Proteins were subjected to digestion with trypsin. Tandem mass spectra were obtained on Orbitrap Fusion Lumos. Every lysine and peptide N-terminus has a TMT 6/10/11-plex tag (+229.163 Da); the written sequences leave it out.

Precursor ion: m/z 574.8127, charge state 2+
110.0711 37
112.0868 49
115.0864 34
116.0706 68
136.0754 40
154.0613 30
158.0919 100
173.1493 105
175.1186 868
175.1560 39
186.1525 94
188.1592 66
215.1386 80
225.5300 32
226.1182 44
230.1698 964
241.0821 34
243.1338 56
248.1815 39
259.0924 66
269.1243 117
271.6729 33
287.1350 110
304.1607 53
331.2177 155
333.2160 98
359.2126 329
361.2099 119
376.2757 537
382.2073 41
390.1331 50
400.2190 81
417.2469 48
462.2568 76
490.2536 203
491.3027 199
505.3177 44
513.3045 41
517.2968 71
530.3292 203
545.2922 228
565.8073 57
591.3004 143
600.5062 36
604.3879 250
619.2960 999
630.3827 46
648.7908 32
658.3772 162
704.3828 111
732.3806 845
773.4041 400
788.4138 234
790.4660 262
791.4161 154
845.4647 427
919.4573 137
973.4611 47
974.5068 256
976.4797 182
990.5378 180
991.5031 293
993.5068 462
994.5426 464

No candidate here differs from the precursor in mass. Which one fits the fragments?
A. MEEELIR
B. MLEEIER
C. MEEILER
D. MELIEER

MEEILER, option C. The b and y ions that match come to 7 for A, 8 for B, 11 for C and 7 for D.

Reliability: high
Peak assignments: 112.0868 immonium R-NH3 | 158.0919 y1-NH3+ | 175.1186 y1+ | 215.1386 EI-CO internal | 230.1698 tag ion | 241.0821 EE-H2O internal | 243.1338 EI internal | 259.0924 EE internal | 287.1350 y2-NH3+ | 304.1607 y2+ | 333.2160 a1+ | 361.2099 b1+ | 400.2190 y3-NH3+ | 417.2469 y3+ | 462.2568 a2+ | 490.2536 b2+ | 513.3045 y4-NH3+ | 530.3292 y4+ | 565.8073 precursor-H2O++ | 591.3004 a3+ | 619.2960 b3+ | 704.3828 a4+ | 732.3806 b4+ | 788.4138 y6+ | 845.4647 b5+ | 974.5068 b6+